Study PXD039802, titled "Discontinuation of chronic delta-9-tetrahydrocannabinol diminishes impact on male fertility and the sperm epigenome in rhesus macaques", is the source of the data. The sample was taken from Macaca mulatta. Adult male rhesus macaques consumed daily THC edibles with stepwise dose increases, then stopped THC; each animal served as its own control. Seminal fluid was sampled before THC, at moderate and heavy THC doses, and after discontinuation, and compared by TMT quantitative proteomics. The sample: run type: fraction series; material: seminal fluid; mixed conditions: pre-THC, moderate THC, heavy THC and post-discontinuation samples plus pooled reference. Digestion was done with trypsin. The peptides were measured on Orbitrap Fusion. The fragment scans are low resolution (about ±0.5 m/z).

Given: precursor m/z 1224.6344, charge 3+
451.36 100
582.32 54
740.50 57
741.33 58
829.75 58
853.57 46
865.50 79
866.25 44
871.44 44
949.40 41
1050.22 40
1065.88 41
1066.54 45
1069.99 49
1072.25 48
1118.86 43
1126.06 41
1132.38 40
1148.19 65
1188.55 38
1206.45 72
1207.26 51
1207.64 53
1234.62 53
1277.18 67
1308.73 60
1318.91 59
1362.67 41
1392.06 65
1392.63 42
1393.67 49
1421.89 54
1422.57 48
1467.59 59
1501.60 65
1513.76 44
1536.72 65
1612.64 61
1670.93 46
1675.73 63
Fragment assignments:
- 451.36: y1 +K[TMTpro]
- 582.32: y2 +M
- 740.50: y4 +SA
- 871.44: y5 +M
- 1234.62: y8 +DTF
- 1362.67: y9 +Q
- 1675.73: y12 +VDV
- 1126.06: y17++
- 865.50: b5
- 1308.73: b10
- 1421.89: b11 +L
- 949.40: b15++
- 1277.18: b21++
- 1318.91: b22-H2O++
Assignment: [TMTpro]-DGFQLSLGN[Deamidated]ALFTDLVVDVQDTFMSAMK[TMTpro]
Posterior probability: 55%
Other candidates: [TMTpro]-DGFQ[Deamidated]LSLGNALFTDLVVDVQDTFMSAMK[TMTpro] (confidence 25%)